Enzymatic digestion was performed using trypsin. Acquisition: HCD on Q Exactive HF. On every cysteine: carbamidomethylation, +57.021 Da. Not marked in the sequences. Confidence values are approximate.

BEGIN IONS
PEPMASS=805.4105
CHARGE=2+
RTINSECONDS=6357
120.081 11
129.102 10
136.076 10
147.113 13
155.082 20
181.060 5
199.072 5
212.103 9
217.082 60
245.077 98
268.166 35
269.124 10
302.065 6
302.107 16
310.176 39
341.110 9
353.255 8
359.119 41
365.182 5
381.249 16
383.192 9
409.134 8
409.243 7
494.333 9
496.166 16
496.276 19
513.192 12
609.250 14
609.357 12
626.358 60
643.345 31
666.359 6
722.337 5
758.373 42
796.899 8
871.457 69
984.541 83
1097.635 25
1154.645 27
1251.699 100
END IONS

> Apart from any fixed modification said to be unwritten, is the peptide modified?
No, none to report.

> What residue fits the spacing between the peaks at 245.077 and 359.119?
The two peaks differ by 114.042; this matches asparagine (N), residue mass 114.043.

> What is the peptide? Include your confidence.
DENPGLLLDFSVYK (prob. 99%)

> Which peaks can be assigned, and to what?
120.081 [imm(F)], 129.102 [y1-H2O], 136.076 [imm(Y)], 147.113 [y1], 155.082 [internal-PG], 212.103 [internal-NP], 217.082 [a2], 245.077 [b2], 268.166 [internal-PGL], 269.124 [internal-NPG], 310.176 [y2], 341.110 [b3-H2O], 359.119 [b3], 381.249 [internal-PGLL], 409.243 [y3], 494.333 [internal-PGLLL], 496.166 [b5-NH3], 496.276 [y4], 513.192 [b5], 609.250 [b6-NH3], 609.357 [internal-PGLLLD], 626.358 [y11++], 643.345 [y5], 722.337 [b7-NH3], 758.373 [y6], 796.899 [prec-NH3++], 871.457 [y7], 984.541 [y8], 1154.645 [y10], 1251.699 [y11]

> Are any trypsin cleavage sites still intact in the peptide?
No site was missed.

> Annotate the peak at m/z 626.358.
Ion: y11++. m/z: 626.358. Corresponds to the last 11 residues (PGLLLDFSVYK), charge 2+.

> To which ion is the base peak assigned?
The signal at m/z 1251.699 is annotated y11: the last 11 residues (PGLLLDFSVYK), charge 1+.